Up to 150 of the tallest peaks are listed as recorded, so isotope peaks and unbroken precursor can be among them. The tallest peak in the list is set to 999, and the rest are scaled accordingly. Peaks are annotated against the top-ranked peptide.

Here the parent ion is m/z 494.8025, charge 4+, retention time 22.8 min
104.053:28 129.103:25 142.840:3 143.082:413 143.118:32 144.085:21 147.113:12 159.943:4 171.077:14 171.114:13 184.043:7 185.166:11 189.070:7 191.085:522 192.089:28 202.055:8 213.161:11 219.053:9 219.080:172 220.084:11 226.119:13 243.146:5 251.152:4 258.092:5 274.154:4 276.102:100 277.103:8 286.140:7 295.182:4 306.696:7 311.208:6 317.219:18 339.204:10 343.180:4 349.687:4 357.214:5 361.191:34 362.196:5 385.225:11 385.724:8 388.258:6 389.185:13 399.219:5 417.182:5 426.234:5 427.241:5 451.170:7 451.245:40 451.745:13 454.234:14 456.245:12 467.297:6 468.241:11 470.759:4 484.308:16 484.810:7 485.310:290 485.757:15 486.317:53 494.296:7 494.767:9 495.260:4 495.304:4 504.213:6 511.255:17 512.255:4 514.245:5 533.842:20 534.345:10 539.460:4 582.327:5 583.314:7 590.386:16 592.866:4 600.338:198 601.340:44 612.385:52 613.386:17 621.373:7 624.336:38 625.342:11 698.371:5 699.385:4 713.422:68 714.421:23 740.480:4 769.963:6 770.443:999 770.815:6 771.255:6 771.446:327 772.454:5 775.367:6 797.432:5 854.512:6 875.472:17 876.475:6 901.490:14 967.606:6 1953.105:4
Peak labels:
104.053,Imm-M
306.696,y6^2
349.687,b6^2
399.219,b7^2
484.308,y9^2
484.810,y9^2 13C
514.245,b4
533.842,y10^2
534.345,y10^2 13C
590.386,y11^2
612.385,y6
613.386,y6 13C
698.371,b6
740.480,y7
797.432,b7
854.512,y8
967.606,y9
Proposed sequence: M[Oxidation]KHTLAVLVLNKPGVLAR (tentative)
Measured neutral mass: 1975.181 Da

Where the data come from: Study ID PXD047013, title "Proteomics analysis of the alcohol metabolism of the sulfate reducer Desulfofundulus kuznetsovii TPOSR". Material from Desulfofundulus sp. TPOSR was analysed. The sample: strain: TPOSR (DSM 110707); genome: GCF_011393055.1; material: cells; treatment: lactate (20 mM) as electron donor; time: mid-exponential phase. Digestion protease: trypsin. Fragment spectra were generated by HCD and measured on Orbitrap Exploris 480.